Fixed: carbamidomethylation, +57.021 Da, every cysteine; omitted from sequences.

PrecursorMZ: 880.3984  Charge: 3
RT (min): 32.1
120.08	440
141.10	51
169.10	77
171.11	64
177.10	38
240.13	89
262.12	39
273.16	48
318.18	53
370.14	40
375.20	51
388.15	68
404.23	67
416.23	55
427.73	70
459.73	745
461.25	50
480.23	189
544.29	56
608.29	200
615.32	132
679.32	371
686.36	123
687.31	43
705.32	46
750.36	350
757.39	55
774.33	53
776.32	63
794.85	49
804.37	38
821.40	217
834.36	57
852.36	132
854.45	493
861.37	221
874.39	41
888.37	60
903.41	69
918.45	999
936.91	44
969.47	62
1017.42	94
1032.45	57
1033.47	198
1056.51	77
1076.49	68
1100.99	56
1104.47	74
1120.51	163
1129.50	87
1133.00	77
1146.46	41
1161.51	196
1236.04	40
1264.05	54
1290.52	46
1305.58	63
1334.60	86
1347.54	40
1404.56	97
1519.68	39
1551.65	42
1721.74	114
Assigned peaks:
- y(4), 480.23
- y(5), 608.29
- y(6), 679.32
- y(7), 750.36
- y(8), 821.40
- y(9), 918.45
- y(9) 2+, 459.73
- y(10), 1033.47
- y(11), 1120.51
- y(18) 2+, 903.41
- y(20) 2+, 1032.45
- y(22) 2+, 1104.47
- y(23) 2+, 1133.00
- y(24) 2+, 1161.51
- b(2), 171.11
- b(3), 318.18
- b(4), 375.20
- b(8), 705.32
- b(9), 834.36
- b(13), 1334.60
- b(16), 1519.68
- b(18), 1721.74
- b(18) 2+, 861.37
- y(4)-CH4SO, 416.23
- y(5)-CH4SO, 544.29
- y(6)-CH4SO, 615.32
- y(7)-CH4SO, 686.36
- y(8)-CH4SO, 757.39
- y(8)-NH3, 804.37
- y(9)-CH4SO, 854.45
- y(9)-CH4SO 2+, 427.73
- y(11)-CH4SO, 1056.51
- y(23)-CH4SO 2+, 1100.99
- b(8)-H2O, 687.31
- b(17)-H2O 2+, 794.85
- b(18)-H2O 2+, 852.36
- b(20)-NH3 2+, 936.91
- prec-H2O 3+, 874.39
- int. PA-CO, 141.10
- int. PA, 169.10
- int. PAA, 240.13
- int. GFG, 262.12
- imm F, 120.08
Leading candidate: LGFGGGSEENKEEGGASDPAAAQGM(+15.99)TR (secure)
Modifications: oxidation on M25 | Elemental formula: C106H167N33O44S | Monoisotopic mass: 2638.1565 Da | Cleavages seen: 16 of 26 | Protein match: Complexin-4 (CPLX4, Q7Z7G2) | Observed mass: 2638.173 Da

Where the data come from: Source species: Homo sapiens. Fragmentation was done with HCD.